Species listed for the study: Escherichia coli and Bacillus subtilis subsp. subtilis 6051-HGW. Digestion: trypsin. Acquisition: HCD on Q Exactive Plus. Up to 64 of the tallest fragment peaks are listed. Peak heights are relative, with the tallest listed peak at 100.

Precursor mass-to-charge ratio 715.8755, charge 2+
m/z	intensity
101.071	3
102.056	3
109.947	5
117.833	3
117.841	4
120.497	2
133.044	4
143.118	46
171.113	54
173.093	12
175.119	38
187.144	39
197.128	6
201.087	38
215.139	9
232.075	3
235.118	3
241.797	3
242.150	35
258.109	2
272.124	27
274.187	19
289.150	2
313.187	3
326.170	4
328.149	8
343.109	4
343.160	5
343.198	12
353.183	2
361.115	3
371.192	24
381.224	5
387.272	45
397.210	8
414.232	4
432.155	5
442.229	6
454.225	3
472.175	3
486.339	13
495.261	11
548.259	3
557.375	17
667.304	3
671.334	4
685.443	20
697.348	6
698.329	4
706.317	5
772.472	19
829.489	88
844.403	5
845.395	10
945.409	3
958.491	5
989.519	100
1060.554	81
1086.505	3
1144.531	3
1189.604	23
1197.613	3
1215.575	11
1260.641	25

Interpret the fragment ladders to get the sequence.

The 2+ precursor ion, m/z 715.8755, has neutral mass 1429.736 Da.

Reading from the C-terminal end, the y series starts at water plus a proton (19.018):
y1 175.119: +156.101 = R
y2 274.187: +99.068 = V
y3 387.272: +113.085 = L/I
y4 486.339: +99.067 = V
y5 557.375: +71.036 = A
y6 685.443: +128.068 = Q
y7 772.472: +87.029 = S
y8 829.489: +57.017 = G
y9 989.519: +160.030 = C(+57.02)
y10 1060.554: +71.035 = A
y11 1189.604: +129.050 = E
y12 1260.641: +71.037 = A
From the last y ion to the whole peptide (MH+): 170.10 = a gap (could be A + V, or G + L/I, in either order)

b ions read from the N-terminal end; the starting point is a proton (1.007):
b2 171.113: +170.106 = a gap (could be A + V, or G + L/I, in either order)
b3 242.150: +71.037 = A
b4 371.192: +129.042 = E
b5 442.229: +71.037 = A
b ion 945.409: +503.180 = an open gap

Combined: <170.106>AEAC(+57.02)GSQAVLVR. These steps give only the mass of each gap. L = Leu or Ile.

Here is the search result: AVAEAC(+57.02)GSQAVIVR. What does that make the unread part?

The gap of 170.106 is AV, calculated 170.106.
The peptide's calculated mass is 1429.735 Da.

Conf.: secure
Peak identities: {"101.071": "immonium Q", "102.056": "immonium E", "133.044": "immonium C(cam)", "143.118": "a2", "171.113": "b2", "173.093": "internal AE-CO", "175.119": "y1", "201.087": "internal AE", "232.075": "internal AC(+57.02)", "242.150": "b3", "272.124": "internal AEA", "274.187": "y2", "343.109": "internal EAC(+57.02)-H2O", "343.198": "a4", "353.183": "b4-H2O", "361.115": "internal EAC(+57.02)", "371.192": "b4", "387.272": "y3", "414.232": "a5", "432.155": "internal AEAC(+57.02)", "442.229": "b5", "486.339": "y4", "495.261": "y9²⁺", "557.375": "y5", "685.443": "y6", "772.472": "y7", "829.489": "y8", "945.409": "b10", "989.519": "y9", "1060.554": "y10", "1189.604": "y11", "1260.641": "y12"}